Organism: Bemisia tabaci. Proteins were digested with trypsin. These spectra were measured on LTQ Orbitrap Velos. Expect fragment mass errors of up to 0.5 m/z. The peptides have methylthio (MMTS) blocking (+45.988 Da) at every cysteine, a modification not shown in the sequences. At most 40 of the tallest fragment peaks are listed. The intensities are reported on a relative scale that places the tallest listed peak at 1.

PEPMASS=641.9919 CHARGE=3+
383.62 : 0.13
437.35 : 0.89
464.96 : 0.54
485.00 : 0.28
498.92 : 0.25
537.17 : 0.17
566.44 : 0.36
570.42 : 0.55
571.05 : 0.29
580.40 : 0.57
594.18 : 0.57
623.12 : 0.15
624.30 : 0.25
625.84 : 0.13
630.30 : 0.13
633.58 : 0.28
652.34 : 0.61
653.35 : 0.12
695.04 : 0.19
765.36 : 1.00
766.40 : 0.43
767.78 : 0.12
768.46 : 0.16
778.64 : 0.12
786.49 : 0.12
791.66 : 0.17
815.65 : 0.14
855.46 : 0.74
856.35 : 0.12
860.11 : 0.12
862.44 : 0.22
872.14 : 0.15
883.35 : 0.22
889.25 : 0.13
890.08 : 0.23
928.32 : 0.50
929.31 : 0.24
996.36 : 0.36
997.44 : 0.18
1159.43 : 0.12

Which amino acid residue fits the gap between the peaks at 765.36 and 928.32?
Peak-to-peak difference 162.96; matches tyrosine (Y), residue mass 163.06.

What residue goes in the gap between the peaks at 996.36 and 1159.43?
Observed difference: 163.07. Matching residue: tyrosine (Y). Residue mass: 163.06.

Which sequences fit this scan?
{"IFHVVGDDLYIDFGWK": "almost certain"}

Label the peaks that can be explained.
y4: 537.17
y5: 652.34
y6: 765.36
y7: 928.32
y7 2+: 464.96
b8: 883.35
b9: 996.36
b9 2+: 498.92
b10: 1159.43
b10 2+: 580.40
b13 2+: 767.78
b15 2+: 889.25
y6 isotope: 766.40
y7 isotope: 929.31
b9 isotope: 997.44

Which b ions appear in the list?
b8, b9, b10, b13 and b15.

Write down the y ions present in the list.
y4, y5, y6 and y7.

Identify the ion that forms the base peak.
The peak at m/z 765.36 belongs to y6, i.e. the last 6 residues (IDFGWK), charge 1+.